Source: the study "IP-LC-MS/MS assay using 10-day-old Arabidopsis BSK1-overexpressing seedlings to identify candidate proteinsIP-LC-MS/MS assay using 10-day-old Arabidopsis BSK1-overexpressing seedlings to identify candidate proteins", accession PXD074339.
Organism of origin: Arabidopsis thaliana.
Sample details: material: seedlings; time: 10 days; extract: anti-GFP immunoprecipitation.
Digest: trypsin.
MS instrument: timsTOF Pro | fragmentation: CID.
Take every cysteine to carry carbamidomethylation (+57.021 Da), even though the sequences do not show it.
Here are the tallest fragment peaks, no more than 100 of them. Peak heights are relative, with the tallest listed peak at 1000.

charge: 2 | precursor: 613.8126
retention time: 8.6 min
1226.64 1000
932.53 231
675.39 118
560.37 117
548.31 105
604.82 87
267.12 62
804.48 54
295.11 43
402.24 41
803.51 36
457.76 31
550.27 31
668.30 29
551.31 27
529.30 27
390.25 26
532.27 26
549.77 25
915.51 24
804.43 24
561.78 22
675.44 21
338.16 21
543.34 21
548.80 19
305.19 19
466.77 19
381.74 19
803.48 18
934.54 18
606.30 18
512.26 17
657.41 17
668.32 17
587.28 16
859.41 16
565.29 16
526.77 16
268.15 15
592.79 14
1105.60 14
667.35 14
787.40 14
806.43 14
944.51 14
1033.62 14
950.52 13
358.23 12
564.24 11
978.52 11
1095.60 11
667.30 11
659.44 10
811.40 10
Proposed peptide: MYEKDGISRK (very high)
Intensity explained: 72%
Bond coverage: 6 of 9
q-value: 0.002
Neutral mass: 1225.611 Da
Peak annotations: 1226.64 parent, 932.53 y8, 675.39 y6, 560.37 y5, 548.31 y9++, 604.82 parent-H2O++, 267.12 a2, 295.11 b2, 402.24 y7++, 457.76 y8-H2O++, 390.25 y3, 915.51 y8-NH3, 543.34 y5-NH3, 466.77 y8++, 803.48 y7, 1095.60 y9